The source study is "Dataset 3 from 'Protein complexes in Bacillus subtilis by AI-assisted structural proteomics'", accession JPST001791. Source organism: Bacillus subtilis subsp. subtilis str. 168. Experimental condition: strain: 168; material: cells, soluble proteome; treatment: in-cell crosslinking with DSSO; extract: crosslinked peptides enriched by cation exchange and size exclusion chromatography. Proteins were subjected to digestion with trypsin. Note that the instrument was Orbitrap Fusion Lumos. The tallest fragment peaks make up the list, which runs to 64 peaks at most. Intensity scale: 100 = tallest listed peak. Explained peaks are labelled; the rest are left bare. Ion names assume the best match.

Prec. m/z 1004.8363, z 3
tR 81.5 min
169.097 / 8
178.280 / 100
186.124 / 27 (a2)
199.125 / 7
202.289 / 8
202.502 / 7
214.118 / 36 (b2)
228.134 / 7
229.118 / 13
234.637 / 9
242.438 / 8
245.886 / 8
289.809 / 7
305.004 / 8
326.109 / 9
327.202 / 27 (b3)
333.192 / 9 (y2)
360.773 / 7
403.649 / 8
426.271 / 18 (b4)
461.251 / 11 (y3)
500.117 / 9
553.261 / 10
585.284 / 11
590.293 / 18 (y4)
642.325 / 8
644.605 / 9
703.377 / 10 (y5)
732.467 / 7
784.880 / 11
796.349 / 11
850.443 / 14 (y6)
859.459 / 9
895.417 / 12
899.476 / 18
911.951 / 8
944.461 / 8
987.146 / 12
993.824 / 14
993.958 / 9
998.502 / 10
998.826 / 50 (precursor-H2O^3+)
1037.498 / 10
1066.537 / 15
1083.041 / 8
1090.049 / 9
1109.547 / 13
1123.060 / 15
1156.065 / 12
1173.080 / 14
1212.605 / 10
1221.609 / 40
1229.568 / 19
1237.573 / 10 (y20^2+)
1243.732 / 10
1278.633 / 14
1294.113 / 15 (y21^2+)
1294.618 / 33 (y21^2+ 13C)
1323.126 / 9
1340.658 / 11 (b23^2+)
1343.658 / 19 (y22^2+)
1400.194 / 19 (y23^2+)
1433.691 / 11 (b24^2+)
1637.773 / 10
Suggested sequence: NVIVLEEDITHLNEAEQSQFIEQWK (probable)
Monoisotopic mass: 3011.4876 Da; Intensity explained: 36%; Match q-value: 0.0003; Protein match: Plipastatin synthase subunit D (ppsD, P94459); Species: Bacillus subtilis; Measured neutral mass: 3011.487 Da; Stretches of unproven order: N1-V2, E6-Q19